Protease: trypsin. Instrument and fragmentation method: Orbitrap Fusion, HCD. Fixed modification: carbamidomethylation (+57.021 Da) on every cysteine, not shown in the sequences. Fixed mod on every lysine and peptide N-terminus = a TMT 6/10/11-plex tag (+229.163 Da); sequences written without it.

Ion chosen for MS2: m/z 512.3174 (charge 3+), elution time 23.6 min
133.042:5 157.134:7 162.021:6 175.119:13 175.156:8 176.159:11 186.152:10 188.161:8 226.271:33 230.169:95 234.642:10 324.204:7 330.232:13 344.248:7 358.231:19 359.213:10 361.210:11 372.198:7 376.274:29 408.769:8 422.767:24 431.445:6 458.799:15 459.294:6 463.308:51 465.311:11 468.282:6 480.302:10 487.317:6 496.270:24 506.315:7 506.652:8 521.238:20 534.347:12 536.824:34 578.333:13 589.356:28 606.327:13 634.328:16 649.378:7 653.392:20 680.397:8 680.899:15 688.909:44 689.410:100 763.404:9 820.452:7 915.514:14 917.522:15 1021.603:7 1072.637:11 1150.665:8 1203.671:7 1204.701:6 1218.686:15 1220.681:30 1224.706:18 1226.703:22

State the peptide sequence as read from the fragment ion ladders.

Precursor at m/z 512.3174 and 3+, hence neutral mass 1533.930 Da.

The y ladder begins at 19.018 (water plus a proton) and is read from the C-terminus:
y1 376.274: +357.256 = K(+229.16)
y2 463.308: +87.034 = S
y3 578.333: +115.025 = D
y5 820.452: +242.119 = perhaps E + L/I, or N + Q (order unknown)
Step from the final y ion to the whole peptide (MH+): 714.49 = perhaps K(+229.16) + Q, after taking off the terminal +229.16 (order unknown)

b series, read from the N-terminus, starting from a proton (1.007):
b1 358.231: +357.224 = Q with the terminal +229.16
b ion 1072.637: +714.406 = an unresolved gap
Difference between MH+ less water and the last b ion: 444.29 = perhaps K(+229.16) + S (order unknown)

Joining the ladders at b 358.231 and y 820.452: 357.26 = K(+229.16)

Reading, N- to C-terminus: QK[gap 242.119]DSK (unresolved stretches are given as masses).

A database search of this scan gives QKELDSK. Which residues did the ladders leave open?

242.119 = EL (calculated 242.127)
Its calculated mass is 1533.933 Da, and the precursor gives 1533.930.

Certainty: very strong, 98%
Annotation:
230.169: cleaved tag
330.232: a1
358.231: b1
376.274: y1
422.767: b3++
463.308: y2
506.315: p-H2O+++
506.652: p-NH3+++
536.824: b5++
578.333: y3
589.356: y6++
820.452: y5
1072.637: b5